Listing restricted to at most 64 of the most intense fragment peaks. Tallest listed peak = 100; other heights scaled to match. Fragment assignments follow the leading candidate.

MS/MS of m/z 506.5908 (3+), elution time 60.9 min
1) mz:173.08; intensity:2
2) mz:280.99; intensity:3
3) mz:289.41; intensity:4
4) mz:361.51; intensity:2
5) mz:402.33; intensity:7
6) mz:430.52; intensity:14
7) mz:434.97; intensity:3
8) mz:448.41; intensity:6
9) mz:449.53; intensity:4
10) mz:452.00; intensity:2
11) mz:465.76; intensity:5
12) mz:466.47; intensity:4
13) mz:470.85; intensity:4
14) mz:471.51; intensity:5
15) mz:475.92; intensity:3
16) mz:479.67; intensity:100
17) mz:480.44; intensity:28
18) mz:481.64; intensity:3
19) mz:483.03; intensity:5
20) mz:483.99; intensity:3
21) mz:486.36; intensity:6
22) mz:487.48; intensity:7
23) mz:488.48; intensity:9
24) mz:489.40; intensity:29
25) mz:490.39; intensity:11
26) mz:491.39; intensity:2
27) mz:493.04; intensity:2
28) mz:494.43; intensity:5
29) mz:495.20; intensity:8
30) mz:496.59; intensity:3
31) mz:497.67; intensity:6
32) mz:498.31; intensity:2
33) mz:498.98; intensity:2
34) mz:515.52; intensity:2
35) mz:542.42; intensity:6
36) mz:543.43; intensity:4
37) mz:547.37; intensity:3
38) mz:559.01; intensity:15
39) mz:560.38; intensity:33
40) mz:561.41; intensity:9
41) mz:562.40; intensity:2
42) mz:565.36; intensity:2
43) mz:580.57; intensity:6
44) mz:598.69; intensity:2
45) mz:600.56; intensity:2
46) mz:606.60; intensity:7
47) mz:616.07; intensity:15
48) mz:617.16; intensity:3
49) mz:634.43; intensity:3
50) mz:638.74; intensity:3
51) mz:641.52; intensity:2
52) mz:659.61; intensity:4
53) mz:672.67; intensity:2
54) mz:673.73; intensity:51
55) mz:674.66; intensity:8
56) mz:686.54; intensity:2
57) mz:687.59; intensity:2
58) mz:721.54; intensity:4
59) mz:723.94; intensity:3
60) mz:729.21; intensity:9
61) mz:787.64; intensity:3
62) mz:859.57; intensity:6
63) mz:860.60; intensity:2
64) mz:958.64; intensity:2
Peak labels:
402.33: y3 +LNR
489.40: y4 +S
560.38: y5 +A
659.61: y6 +V
452.00: y8++ +AD(+57.02)
487.48: b5
859.57: b8 +EAD(+57.02)
430.52: b8++
958.64: b9 +V
479.67: b9++
515.52: b10++ +A
559.01: b11++ +S
542.42: y5-H2O
490.39: y4 M+1
561.41: y5 M+1
860.60: b8 M+1
What it could be:
#1 KATDAEAD(+57.02)VASLNR [0.80]

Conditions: The sample was obtained from Homo sapiens. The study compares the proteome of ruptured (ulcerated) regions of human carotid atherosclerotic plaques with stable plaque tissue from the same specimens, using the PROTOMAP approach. The sample: material: carotid atherosclerotic plaque tissue; clinical group: carotid atherosclerosis; method: SDS-PAGE in-gel tryptic digest, label-free LC-MS/MS; fraction: gel band 14. Protease: trypsin. The fragmentation method was CID. Low-resolution MS/MS; allow 0.5 m/z on fragment masses.